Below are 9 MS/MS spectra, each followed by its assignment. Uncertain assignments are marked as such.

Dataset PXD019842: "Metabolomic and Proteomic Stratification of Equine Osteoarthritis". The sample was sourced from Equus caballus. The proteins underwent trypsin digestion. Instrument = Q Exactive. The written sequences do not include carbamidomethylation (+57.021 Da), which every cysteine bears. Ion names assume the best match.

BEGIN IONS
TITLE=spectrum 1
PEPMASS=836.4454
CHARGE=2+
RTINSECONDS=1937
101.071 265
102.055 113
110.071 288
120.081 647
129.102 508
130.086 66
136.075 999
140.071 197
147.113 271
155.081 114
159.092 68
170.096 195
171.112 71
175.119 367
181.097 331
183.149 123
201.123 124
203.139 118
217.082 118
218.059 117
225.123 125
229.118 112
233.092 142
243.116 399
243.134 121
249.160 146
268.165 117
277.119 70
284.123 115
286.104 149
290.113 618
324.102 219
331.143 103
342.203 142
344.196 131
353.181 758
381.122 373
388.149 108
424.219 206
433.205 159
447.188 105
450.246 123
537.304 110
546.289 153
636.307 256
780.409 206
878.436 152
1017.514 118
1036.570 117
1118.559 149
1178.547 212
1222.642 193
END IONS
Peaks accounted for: [(101.071, "imm(Q)"), (102.055, "imm(E)"), (120.081, "imm(F)"), (175.119, "y1"), (225.123, "b2"), (353.181, "b3"), (424.219, "b4"), (450.246, "y3"), (537.304, "b5"), (636.307, "y5"), (878.436, "y7"), (1017.514, "y8-17"), (1036.570, "b9"), (1118.559, "y9-17"), (1222.642, "b11")]
Call: [Gln->pyro-Glu]-QLQALTRLEGEFQR - 99%

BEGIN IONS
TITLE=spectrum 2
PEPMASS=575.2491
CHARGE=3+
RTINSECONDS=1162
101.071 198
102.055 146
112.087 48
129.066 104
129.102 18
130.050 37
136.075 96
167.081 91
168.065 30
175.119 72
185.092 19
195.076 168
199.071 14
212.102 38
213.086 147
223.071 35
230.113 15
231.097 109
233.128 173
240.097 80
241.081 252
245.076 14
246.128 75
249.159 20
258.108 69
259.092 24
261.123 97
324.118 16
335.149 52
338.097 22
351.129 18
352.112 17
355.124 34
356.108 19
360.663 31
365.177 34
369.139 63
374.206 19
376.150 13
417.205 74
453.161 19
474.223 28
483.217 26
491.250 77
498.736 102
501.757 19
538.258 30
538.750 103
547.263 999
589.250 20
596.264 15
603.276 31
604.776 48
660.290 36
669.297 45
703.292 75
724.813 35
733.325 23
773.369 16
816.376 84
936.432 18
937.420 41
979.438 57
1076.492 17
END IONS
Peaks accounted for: [(101.071, "imm(Q)"), (102.055, "a1"), (112.087, "imm(R-17)"), (136.075, "imm(Y)"), (175.119, "y1"), (185.092, "int(DP-28)"), (213.086, "int(DP)"), (230.113, "int(EQ-28)"), (231.097, "a2"), (233.128, "int(PY-28)"), (240.097, "int(EQ-18)"), (241.081, "b2-18"), (245.076, "int(ED)"), (246.128, "y3^2+"), (258.108, "int(EQ)"), (259.092, "b2"), (261.123, "int(PY)"), (335.149, "y2"), (360.663, "y5^2+"), (369.139, "b3-18"), (374.206, "int(PYL)"), (376.150, "int(DPY)"), (417.205, "y6^2+"), (474.223, "y3-17"), (491.250, "y3"), (498.736, "y7^2+"), (538.258, "y8-18^2+"), (538.750, "y8-17^2+"), (547.263, "y8^2+"), (589.250, "y4-17"), (596.264, "y9-17^2+"), (603.276, "int(PYLND)"), (604.776, "y9^2+"), (660.290, "y10-18^2+"), (669.297, "y10^2+"), (703.292, "y5-17"), (724.813, "y11-17^2+"), (733.325, "y11^2+"), (816.376, "y6-17"), (979.438, "y7-17"), (1076.492, "y8-17")]
Call: EEQEDPYLNDRCR - 99%

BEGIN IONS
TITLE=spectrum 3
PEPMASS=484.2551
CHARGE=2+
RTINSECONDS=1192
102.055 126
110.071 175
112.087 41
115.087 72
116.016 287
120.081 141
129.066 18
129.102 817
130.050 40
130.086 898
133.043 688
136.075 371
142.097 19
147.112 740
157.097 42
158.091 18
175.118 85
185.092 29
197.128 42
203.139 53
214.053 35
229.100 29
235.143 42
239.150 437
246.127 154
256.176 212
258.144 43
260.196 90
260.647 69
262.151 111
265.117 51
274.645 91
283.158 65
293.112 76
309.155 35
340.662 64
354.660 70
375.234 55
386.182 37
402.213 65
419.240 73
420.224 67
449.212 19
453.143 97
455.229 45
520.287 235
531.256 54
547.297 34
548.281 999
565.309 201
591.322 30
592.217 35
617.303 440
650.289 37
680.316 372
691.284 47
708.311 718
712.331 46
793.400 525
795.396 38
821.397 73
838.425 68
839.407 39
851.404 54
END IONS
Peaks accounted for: [(102.055, "imm(E)"), (112.087, "imm(R-17)"), (129.102, "y1-18"), (130.086, "y1-17"), (133.043, "imm(C(cam))"), (136.075, "imm(Y)"), (147.112, "y1"), (239.150, "b2-17"), (256.176, "b2"), (260.196, "y2"), (265.117, "int(YE-28)"), (274.645, "b4^2+"), (293.112, "int(YE)"), (354.660, "b5^2+"), (402.213, "b3-17"), (419.240, "b3"), (420.224, "y3"), (449.212, "int(RYE)"), (453.143, "int(YEC)"), (520.287, "a4"), (531.256, "b4-17"), (548.281, "b4"), (680.316, "a5"), (691.284, "b5-17"), (708.311, "b5"), (712.331, "y5"), (793.400, "a6"), (821.397, "b6"), (851.404, "y6-17")]
Call: VRYECIK - 60% or none of these - 40%

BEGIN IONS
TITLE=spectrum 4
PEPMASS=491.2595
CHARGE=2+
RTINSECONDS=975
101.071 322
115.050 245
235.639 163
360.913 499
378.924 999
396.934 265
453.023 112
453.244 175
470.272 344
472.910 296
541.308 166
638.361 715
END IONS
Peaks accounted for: [(101.071, "imm(Q)"), (115.050, "b2"), (453.244, "y4-17"), (470.272, "y4"), (541.308, "y5"), (638.361, "y6")]
Call: GGQTPAPPTR - 90%

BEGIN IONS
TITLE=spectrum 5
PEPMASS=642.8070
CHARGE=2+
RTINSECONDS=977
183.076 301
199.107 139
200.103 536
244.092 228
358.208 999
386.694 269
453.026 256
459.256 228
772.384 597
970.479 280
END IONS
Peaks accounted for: [(183.076, "b2-17"), (199.107, "int(PT)"), (200.103, "b2"), (244.092, "int(QD)"), (358.208, "y4"), (386.694, "y8^2+"), (459.256, "y5"), (772.384, "y8"), (970.479, "y10")]
Call: AQDPTPSETPGGK - 90%

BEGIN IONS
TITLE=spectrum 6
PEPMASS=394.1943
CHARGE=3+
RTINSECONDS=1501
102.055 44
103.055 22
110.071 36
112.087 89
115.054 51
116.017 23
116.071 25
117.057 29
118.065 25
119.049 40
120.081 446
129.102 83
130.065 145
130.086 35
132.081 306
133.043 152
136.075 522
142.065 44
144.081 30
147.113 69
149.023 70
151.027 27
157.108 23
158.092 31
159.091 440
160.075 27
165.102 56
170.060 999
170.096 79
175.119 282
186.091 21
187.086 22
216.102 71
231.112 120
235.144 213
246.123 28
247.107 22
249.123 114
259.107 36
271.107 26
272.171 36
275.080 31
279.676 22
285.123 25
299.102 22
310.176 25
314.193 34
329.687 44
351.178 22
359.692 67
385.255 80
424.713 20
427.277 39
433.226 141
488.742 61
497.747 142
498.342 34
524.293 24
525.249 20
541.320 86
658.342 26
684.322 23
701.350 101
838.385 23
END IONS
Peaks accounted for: [(102.055, "imm(E)"), (112.087, "imm(R-17)"), (120.081, "imm(F)"), (133.043, "imm(C(cam))"), (157.108, "y1-18"), (158.092, "y1-17"), (159.091, "imm(W)"), (175.119, "y1"), (279.676, "y4^2+"), (314.193, "y2-17"), (351.178, "y5-17^2+"), (359.692, "y5^2+"), (424.713, "y6-17^2+"), (427.277, "y3-17"), (433.226, "y6^2+"), (488.742, "y7-18^2+"), (497.747, "y7^2+"), (541.320, "y4-17"), (701.350, "y5-17")]
Call: WEFCNLRR - 99%

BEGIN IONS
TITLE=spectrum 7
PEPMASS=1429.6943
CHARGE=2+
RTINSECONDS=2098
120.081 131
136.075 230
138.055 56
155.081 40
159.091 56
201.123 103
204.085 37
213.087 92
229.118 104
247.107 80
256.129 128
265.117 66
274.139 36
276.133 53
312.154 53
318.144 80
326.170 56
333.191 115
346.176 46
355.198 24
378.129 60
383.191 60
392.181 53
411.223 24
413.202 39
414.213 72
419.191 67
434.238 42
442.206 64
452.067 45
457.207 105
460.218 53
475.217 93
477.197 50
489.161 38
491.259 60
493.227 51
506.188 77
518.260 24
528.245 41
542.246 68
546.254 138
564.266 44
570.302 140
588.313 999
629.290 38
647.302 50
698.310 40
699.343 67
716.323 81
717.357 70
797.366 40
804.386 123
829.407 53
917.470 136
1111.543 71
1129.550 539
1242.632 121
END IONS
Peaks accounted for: [(120.081, "imm(F)"), (136.075, "imm(Y)"), (155.081, "int(PG)"), (159.091, "imm(W)"), (201.123, "a2"), (213.087, "int(PD)"), (229.118, "b2"), (247.107, "int(YT-18)"), (256.129, "int(PGT)"), (265.117, "int(YT)"), (274.139, "int(TAT)"), (276.133, "int(FQ)"), (326.170, "int(IPD)"), (333.191, "y2"), (378.129, "int(DDF)"), (392.181, "b3"), (413.202, "int(PDIS)"), (434.238, "y3"), (442.206, "int(PGTW)"), (475.217, "b4-18"), (477.197, "int(DDFV)"), (491.259, "y4"), (493.227, "b4"), (506.188, "int(FQDD)"), (542.246, "int(PDISE)"), (546.254, "b5-18"), (564.266, "b5"), (570.302, "y5-18"), (588.313, "y5"), (647.302, "b6-18"), (699.343, "y6-18"), (717.357, "y6"), (804.386, "y7"), (917.470, "y8"), (1111.543, "y10-18"), (1129.550, "y10"), (1242.632, "y11")]
Call: EVYTATSIFQDDFVIPDISEPGTWK - 99%

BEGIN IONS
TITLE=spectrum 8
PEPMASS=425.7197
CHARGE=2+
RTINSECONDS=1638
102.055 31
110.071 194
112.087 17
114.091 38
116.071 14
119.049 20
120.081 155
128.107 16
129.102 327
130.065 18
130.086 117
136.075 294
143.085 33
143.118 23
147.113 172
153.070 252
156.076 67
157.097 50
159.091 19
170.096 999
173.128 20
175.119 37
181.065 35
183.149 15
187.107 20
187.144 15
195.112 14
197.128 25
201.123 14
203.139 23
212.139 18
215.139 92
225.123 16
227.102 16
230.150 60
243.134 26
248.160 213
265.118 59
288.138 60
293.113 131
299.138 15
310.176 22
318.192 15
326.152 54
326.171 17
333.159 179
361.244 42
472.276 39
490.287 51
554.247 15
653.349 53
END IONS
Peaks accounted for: no assignments
Call: no reliable match

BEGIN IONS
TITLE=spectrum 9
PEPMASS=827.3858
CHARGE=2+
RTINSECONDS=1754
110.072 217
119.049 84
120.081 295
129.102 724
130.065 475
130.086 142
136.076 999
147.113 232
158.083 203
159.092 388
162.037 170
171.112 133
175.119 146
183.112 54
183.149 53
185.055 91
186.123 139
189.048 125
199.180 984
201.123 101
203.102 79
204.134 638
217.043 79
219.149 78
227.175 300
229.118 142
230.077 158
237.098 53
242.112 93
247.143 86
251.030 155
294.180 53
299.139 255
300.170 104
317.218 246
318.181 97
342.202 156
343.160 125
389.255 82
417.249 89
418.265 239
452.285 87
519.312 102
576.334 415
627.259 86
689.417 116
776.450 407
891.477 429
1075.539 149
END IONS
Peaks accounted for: no assignments
Call: unknown